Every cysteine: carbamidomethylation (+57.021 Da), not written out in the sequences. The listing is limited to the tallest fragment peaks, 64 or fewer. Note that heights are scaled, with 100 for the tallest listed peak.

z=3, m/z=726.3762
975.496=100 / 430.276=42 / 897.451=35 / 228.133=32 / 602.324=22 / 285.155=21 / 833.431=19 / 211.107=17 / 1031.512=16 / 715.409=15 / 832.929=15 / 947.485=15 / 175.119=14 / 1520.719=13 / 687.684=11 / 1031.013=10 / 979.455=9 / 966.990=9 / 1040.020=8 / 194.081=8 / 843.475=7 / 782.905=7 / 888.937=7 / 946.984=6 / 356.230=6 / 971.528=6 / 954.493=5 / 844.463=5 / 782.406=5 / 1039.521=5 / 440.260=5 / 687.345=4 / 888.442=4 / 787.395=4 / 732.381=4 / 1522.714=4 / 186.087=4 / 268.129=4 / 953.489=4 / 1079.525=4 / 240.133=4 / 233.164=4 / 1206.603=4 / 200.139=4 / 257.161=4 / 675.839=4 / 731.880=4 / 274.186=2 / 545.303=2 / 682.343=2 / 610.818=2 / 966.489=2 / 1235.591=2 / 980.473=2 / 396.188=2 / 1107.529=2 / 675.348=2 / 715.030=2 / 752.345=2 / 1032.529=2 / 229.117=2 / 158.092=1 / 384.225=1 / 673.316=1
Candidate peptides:
1. VQGVETTLEVQQQLGDGVVR with a sodium ion in place of a proton (+21.982 Da); the site is not settled, 90%
Protein: ATP synthase subunit beta (atpD, Q9HT20) | Protein positions: 32-51 | Taxon: Pseudomonas aeruginosa | Precursor neutral mass: 2176.107 Da
What each peak is: 975.50 -> y18^2+; 430.28 -> y4; 897.45 -> y16^2+; 228.13 -> b2; 602.32 -> y6; 285.16 -> b3; 833.43 -> y15^2+ isotope; 211.11 -> b2-17; 1031.51 -> y19-17^2+ isotope; 715.41 -> y7; 832.93 -> y15^2+; 175.12 -> y1; 1031.01 -> y19-17^2+; 966.99 -> y18-17^2+; 1040.02 -> y19^2+ isotope; 782.91 -> y14^2+ isotope; 888.94 -> y16-17^2+; 946.98 -> y17^2+; 356.23 -> y3-17; 971.53 -> y9; 954.49 -> y9-17; 782.41 -> y14^2+; 1039.52 -> y19^2+; 888.44 -> y16-18^2+; 732.38 -> y13^2+ isotope; 186.09 -> int(QG); 268.13 -> b3-17; 1206.60 -> b11; 200.14 -> a2; 257.16 -> a3; 731.88 -> y13^2+; 274.19 -> y2; 545.30 -> y5; 966.49 -> y18-18^2+; 675.35 -> y12^2+; 229.12 -> int(VE); 158.09 -> y1-17; 384.23 -> b4

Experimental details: Sample species: Pseudomonas aeruginosa PAO1. Conditions of this sample: material: cells; medium: M9 minimal medium; time: 16 h (mid-log phase). The digestion used trypsin. For these measurements the instrument was Q Exactive.